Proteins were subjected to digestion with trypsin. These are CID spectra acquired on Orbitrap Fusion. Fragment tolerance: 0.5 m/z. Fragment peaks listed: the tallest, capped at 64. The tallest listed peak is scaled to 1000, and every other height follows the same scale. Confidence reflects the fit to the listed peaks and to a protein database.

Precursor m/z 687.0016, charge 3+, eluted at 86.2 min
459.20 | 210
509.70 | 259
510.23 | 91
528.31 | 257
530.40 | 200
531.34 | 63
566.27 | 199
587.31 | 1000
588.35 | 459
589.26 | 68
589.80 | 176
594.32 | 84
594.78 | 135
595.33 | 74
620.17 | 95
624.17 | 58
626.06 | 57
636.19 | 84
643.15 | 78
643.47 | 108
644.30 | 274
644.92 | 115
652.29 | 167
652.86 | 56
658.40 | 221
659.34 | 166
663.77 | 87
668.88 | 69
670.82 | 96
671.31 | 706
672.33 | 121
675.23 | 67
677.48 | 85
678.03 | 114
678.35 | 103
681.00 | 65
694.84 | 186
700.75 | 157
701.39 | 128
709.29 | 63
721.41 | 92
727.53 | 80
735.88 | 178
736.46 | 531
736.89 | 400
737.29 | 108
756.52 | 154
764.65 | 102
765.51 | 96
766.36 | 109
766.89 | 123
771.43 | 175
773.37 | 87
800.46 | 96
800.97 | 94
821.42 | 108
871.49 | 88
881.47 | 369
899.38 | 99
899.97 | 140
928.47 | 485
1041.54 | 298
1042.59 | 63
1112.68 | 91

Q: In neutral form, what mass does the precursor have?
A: 2057.983 Da, found by subtracting 1.00728 from the m/z and multiplying the difference by 3.

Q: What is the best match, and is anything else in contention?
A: (+42.01)-MERPDPLHLGDIDGAQPR - 99%

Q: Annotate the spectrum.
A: y5 (528.31); y7 (756.52); y8 (871.49); y9 (928.47); y10 (1041.54); y11++ (589.80); y13++ (694.84); y15++ (800.97); b3 (459.20); b5 (671.31); b7 (881.47); b9++ (566.27); b10++ (594.78); b11++ (652.29); b13++ (766.36); y6 or b11-H2O++ (643.47); p-H2O+++ (681.00); b5 isotope (672.33); y10 isotope (1042.59)

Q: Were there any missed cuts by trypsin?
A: Zero missed sites.

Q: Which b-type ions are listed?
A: b3, b5, b7, b9, b10, b11 and b13.